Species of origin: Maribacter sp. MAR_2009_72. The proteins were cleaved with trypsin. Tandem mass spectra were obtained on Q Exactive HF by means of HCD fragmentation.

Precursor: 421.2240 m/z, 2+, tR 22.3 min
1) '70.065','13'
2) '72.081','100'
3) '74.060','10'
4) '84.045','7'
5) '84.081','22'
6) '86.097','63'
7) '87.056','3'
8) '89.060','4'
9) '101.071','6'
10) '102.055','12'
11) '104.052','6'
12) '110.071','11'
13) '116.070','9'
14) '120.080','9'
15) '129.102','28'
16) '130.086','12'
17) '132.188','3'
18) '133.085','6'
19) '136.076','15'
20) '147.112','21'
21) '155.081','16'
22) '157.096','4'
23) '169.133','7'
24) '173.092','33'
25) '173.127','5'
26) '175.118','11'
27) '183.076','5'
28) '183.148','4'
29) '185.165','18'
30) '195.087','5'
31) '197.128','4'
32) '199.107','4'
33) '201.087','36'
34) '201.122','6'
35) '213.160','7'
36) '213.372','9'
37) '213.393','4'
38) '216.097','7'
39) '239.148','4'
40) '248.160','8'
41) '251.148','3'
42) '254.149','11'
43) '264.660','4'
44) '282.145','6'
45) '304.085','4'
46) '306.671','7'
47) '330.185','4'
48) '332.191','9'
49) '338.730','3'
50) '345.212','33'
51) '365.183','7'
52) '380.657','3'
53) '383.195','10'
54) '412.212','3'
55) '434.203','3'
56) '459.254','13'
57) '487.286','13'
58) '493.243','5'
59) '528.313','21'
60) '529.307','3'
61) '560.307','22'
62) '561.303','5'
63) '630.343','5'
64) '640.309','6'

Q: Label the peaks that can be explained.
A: 147.112 y1, 248.160 y2, 345.212 y3, 459.254 y4, 560.307 y5, 330.185 y6^2+, 183.076 b2, 282.145 b3, 383.195 b4, 129.102 y1-H2O, 130.086 y1-NH3, 365.183 b4-H2O, 84.045 a1, 155.081 a2, 254.149 a3, 412.212 p-H2O^2+, 70.065 immonium P, 72.081 immonium V, 74.060 immonium T, 84.081 immonium K-NH3, 87.056 immonium N, 101.071 immonium Q

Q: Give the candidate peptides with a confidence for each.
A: [Gln->pyro-Glu]-QAVTNPTK [0.99]

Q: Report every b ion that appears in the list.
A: b2, b3 and b4.